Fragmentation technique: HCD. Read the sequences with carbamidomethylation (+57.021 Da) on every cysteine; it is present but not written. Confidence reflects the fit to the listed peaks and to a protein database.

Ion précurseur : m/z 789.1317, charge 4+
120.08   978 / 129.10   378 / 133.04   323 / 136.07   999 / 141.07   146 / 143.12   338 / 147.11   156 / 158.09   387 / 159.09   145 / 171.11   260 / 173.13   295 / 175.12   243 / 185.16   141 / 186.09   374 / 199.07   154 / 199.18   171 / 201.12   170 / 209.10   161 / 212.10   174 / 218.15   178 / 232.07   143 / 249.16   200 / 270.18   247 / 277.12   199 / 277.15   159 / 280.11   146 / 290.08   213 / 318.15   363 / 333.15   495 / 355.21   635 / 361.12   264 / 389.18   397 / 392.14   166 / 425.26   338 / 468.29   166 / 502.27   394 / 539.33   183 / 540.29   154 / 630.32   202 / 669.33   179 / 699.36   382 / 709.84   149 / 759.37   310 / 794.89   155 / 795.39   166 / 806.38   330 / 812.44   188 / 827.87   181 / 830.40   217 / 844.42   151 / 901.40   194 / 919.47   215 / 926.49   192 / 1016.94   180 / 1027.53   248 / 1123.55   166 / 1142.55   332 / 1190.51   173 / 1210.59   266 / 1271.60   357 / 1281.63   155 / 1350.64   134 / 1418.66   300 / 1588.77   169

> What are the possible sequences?
1. AVM(ox)ALQEACEAYLVGLFEDTNLCAIHAK (very strong, 99%)

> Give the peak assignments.
imm Y = 136.07, imm F = 120.08, y3 = 355.21, b4 = 389.18, b5 = 502.27, y6 = 699.36, y1-H2O = 129.10, b3 = 318.15, y11 = 1271.60, a2 = 143.12, y10 = 1142.55, imm C(cam) = 133.04, b7 = 759.37, y12 = 1418.66, EAC internal = 361.12, b2 = 171.11, y9 = 1027.53, LVG internal = 270.18, b8 = 830.40, CE internal = 290.08, b6 = 630.32, YL-CO internal = 249.16, FE internal = 277.12, y8 = 926.49, y7 = 812.44, y5 = 539.33, y2 = 218.15, b11 = 1190.51, y2-NH3 = 201.12, y14 = 1588.77, FED internal = 392.14, y14^2 13C = 795.39, y4 = 468.29, HA internal = 209.10, YL internal = 277.15, y1 = 147.11, y14^2 = 794.89, y15^2 = 844.42, y12^2 = 709.84, AC internal = 232.07